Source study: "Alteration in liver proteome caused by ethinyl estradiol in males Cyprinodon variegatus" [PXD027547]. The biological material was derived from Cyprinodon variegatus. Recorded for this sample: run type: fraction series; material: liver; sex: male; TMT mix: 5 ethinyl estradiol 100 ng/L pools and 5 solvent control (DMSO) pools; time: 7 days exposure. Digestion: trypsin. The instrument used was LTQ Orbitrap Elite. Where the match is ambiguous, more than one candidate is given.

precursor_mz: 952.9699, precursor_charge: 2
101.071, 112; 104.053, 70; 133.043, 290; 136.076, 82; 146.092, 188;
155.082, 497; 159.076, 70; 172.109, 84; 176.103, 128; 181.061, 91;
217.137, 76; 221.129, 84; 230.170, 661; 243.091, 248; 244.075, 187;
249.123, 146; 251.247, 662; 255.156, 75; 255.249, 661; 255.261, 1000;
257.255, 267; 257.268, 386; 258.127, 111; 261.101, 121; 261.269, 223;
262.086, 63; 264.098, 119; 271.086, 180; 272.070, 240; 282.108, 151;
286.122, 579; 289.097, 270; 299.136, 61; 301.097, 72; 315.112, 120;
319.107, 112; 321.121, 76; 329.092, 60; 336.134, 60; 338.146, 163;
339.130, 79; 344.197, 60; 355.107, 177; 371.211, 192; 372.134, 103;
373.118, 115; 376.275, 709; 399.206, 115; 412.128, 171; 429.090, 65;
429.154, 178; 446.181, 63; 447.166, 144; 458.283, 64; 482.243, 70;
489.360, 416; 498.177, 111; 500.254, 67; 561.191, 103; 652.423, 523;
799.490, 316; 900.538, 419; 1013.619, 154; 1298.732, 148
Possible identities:
- QC(cam)TGC(cam)PGMITFYIK(tmt), confident
Mods: carbamidomethylation on C2, carbamidomethylation on C5 and a TMT 6/10/11-plex tag on K14; Monoisotopic mass: 1903.9197 Da; From protein: Cystathionine gamma-lyase (A0A3Q2CUV2); Position in protein: 312-325; Organism: Cyprinodon variegatus
Identified fragments:
101.071, 112 a1; 104.053, 70 Imm-M; 133.043, 290 Imm-C(cam); 136.076, 82 Imm-Y; 146.092, 188 unassigned;
155.082, 497 unassigned; 159.076, 70 unassigned; 172.109, 84 unassigned; 176.103, 128 unassigned; 181.061, 91 unassigned;
217.137, 76 unassigned; 221.129, 84 unassigned; 230.170, 661 tag ion; 243.091, 248 unassigned; 244.075, 187 unassigned;
249.123, 146 unassigned; 251.247, 662 unassigned; 255.156, 75 unassigned; 255.249, 661 unassigned; 255.261, 1000 unassigned;
257.255, 267 unassigned; 257.268, 386 unassigned; 258.127, 111 unassigned; 261.101, 121 a2; 261.269, 223 unassigned;
262.086, 63 unassigned; 264.098, 119 unassigned; 271.086, 180 b2-H2O; 272.070, 240 b2-NH3; 282.108, 151 unassigned;
286.122, 579 int(PGM); 289.097, 270 b2; 299.136, 61 unassigned; 301.097, 72 int(C(cam)TG-H2O); 315.112, 120 int(GC(cam)P);
319.107, 112 int(C(cam)TG); 321.121, 76 unassigned; 329.092, 60 unassigned; 336.134, 60 unassigned; 338.146, 163 unassigned;
339.130, 79 unassigned; 344.197, 60 unassigned; 355.107, 177 unassigned; 371.211, 192 unassigned; 372.134, 103 b3-H2O;
373.118, 115 b3-NH3; 376.275, 709 y1; 399.206, 115 int(PGMI); 412.128, 171 unassigned; 429.090, 65 unassigned;
429.154, 178 b4-H2O; 446.181, 63 unassigned; 447.166, 144 b4; 458.283, 64 unassigned; 482.243, 70 unassigned;
489.360, 416 y2; 498.177, 111 unassigned; 500.254, 67 int(PGMIT); 561.191, 103 unassigned; 652.423, 523 y3;
799.490, 316 y4; 900.538, 419 y5; 1013.619, 154 y6; 1298.732, 148 y9